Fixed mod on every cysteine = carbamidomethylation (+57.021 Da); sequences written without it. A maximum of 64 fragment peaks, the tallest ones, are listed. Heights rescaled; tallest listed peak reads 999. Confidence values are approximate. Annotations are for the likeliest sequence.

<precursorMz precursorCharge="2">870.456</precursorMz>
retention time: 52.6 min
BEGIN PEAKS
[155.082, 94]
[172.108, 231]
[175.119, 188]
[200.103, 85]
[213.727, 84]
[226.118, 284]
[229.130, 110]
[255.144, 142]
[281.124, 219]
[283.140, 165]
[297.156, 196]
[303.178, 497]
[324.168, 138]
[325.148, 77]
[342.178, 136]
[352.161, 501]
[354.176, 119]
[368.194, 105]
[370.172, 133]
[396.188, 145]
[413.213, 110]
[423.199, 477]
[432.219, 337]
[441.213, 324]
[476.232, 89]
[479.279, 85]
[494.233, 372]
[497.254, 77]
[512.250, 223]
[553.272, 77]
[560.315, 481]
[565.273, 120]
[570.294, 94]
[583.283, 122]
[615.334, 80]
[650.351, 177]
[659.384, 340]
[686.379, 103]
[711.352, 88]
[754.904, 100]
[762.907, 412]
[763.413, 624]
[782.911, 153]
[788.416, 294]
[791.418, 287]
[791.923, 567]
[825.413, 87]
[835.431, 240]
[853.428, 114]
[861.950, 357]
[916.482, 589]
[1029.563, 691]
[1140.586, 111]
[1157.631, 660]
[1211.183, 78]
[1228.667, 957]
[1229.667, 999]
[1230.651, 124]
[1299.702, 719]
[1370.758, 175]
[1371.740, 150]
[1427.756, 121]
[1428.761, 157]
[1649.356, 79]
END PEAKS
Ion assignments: {"1229.667": "y10 M+1", "1228.667": "y10", "1299.702": "y11", "1029.563": "y8", "1157.631": "y9", "763.413": "y14^2 M+1", "916.482": "y7", "352.161": "b5-H2O", "303.178": "y2", "560.315": "y4", "423.199": "b6-H2O", "762.907": "y14^2", "494.233": "b7-H2O", "861.950": "precursor-NH3^2", "659.384": "y5", "432.219": "y3", "441.213": "b6", "788.416": "y6", "791.418": "y15^2", "226.118": "int PGA", "172.108": "int AQ-CO", "512.250": "b7", "297.156": "int PGAA", "175.119": "y1", "650.351": "y11^2", "1370.758": "y12", "283.140": "int GPGA", "1428.761": "y13 M+1", "782.911": "y15-NH3^2", "342.178": "a5", "370.172": "b5", "583.283": "b8", "1427.756": "y13", "565.273": "b8-H2O", "1140.586": "y9-NH3", "413.213": "a6", "368.194": "int PGAAA", "155.082": "int GP", "711.352": "b9", "200.103": "int AQ"}
Peptide call: ASGPGAAAQIQEVKEQR
Assignment confidence: 99%
PTMs: none; Formula: C72H122N24O26; Matched intensity: 80%; Cleavages seen: 15 of 16; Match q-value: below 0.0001; Observed mass: 1738.897 Da

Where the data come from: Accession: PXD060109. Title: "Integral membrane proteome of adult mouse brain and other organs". Sample species: Mus musculus. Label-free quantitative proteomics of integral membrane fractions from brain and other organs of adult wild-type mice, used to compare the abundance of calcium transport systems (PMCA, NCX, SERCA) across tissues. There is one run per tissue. Digestion of the proteins employed trypsin.